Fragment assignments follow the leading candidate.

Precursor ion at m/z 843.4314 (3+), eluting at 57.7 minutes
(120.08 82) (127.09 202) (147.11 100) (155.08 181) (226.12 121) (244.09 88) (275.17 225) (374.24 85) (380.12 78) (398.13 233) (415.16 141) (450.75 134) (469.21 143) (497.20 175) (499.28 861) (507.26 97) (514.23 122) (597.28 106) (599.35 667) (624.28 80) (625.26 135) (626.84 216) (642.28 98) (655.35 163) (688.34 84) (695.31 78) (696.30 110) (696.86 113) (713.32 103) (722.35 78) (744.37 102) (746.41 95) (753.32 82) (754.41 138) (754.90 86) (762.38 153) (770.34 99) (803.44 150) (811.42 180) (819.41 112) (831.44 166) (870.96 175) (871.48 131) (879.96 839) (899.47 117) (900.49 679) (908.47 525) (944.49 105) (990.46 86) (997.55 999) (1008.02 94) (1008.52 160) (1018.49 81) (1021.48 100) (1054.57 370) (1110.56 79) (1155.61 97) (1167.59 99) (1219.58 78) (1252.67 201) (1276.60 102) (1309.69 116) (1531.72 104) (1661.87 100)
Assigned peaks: 120.08 is Imm-F, 127.09 is internal-GP-CO, 147.11 is y1, 155.08 is internal-GP, 226.12 is internal-AGP, 244.09 is internal-DGA, 275.17 is y3, 374.24 is y4, 398.13 is b5-NH3, 415.16 is b5, 450.75 is y10++, 497.20 is b6-NH3, 499.28 is y11++, 507.26 is internal-PPGPTG, 514.23 is b6, 599.35 is y7, 624.28 is b8-H2O, 625.26 is b8-NH3, 626.84 is y14++, 642.28 is b8, 655.35 is y15++, 695.31 is b9-H2O, 696.30 is b9-NH3, 713.32 is b9, 746.41 is y8, 753.32 is b10-NH3, 754.41 is y17++, 770.34 is b10, 803.44 is y9, 831.44 is y19++, 870.96 is y20-H2O++, 879.96 is y20++, 899.47 is y21-H2O++, 900.49 is y10, 908.47 is y21++, 997.55 is y11, 1008.02 is y24++, 1008.52 is y24++ 13C, 1021.48 is b13, 1054.57 is y12, 1155.61 is y13, 1219.58 is b15, 1252.67 is y14, 1276.60 is b16, 1309.69 is y15, 1531.72 is b19, 1661.87 is y19
Top candidate: GNDGAVGAAGPPGPTGPTGPPGFPGAVGAK
Reliability: 90%
PTMs: none; Molecular formula: C111H170N32O36; Calculated mass: 2527.2455 Da; Precursor error: +10.6 ppm; Intensity explained: 85%; Bond coverage: 19 of 29; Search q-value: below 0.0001; Protein match: Collagen alpha-1(I) chain (Col1a1, P11087); Location: 312-341; Protein's organism: Mus musculus
Apparently also in the isolation window: LEHEVNIQFPDKDDGNQPQDQITITGYEK, charge 4, m/z 843.66; its peaks: 597.28 is y5, 722.35 is b6, 811.42 is y7, 1110.56 is b9, 1167.59 is y10

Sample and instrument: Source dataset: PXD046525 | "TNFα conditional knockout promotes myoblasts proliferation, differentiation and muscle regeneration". Species of origin: Mus musculus. Sample details: material: primary myoblasts; genotype: floxed control (Tnf flox); time: 2 days differentiation; extract: nuclear protein fraction. Protein digestion was performed with trypsin. Instrument: Orbitrap Exploris 480; fragmentation: HCD.